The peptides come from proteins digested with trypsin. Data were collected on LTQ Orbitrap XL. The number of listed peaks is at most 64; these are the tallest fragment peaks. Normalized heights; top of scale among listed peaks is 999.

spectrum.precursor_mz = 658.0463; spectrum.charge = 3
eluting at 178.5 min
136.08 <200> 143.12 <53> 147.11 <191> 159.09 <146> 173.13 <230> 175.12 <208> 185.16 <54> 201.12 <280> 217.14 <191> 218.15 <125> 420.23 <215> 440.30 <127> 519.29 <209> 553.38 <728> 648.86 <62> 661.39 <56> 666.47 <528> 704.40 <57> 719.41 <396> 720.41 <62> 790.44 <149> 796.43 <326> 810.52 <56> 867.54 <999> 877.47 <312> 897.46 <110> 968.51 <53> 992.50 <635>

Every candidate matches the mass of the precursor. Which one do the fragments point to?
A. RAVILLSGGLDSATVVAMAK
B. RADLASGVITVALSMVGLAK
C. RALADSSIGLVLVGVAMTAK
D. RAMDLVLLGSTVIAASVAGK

Choose A, RAVILLSGGLDSATVVAMAK. Totals of matched b and y ions: 13 for A, 2 for B, 2 for C and 1 for D.

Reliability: 99%
Explained peaks:
| m/z | ion |
|---|---|
| 147.11 | y1 |
| 201.12 | y2-NH3 |
| 218.15 | y2 |
| 420.23 | y4 |
| 440.30 | b4 |
| 519.29 | y5 |
| 553.38 | b5 |
| 666.47 | b6 |
| 719.41 | y7 |
| 790.44 | y8 |
| 810.52 | b8 |
| 867.54 | b9 |
| 877.47 | y9 |
| 992.50 | y10 |